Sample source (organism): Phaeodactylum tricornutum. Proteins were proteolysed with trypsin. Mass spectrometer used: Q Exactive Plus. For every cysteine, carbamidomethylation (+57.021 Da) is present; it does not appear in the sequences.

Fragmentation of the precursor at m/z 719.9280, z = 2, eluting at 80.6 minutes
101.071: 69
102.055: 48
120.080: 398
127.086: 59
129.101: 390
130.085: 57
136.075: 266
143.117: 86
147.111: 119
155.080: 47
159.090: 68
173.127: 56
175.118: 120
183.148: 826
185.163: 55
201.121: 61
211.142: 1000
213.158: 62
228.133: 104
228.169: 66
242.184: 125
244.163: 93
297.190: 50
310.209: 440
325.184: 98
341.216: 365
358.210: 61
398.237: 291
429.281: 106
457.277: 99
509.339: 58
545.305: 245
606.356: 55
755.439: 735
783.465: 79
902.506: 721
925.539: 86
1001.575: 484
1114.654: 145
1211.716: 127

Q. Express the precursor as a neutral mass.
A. The neutral mass is 1437.841 Da, from (m/z − 1.00728) × 2.

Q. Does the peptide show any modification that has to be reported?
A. No modification to report.

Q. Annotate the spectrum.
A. y1 +K 147.111 | y2 +P 244.163 | y3 +P 341.216 | y4 +G 398.237 | y5 +F 545.305 | y7 +PI 755.439 | y8 +F 902.506 | y9 +V 1001.575 | y10 +L 1114.654 | y11 +P 1211.716 | y11^2 606.356 | b3 +GGI 228.133 | b4 +P 325.184 | y1-H2O 129.101 | y1-NH3 130.085 | a4 297.190 | int(GP-CO) 127.086 | int(GP) 155.080 | int(IP-CO) 183.148 | int(LV-CO) 185.163 | int(IP) 211.142 | int(LV) 213.158 | int(PLV) 310.209 | int(FPI) 358.210 | int(PLVF) 457.277 | Imm-F 120.080

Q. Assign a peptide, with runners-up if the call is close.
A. GGIPLVFPIFGPPK (confident)

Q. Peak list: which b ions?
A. b3 and b4.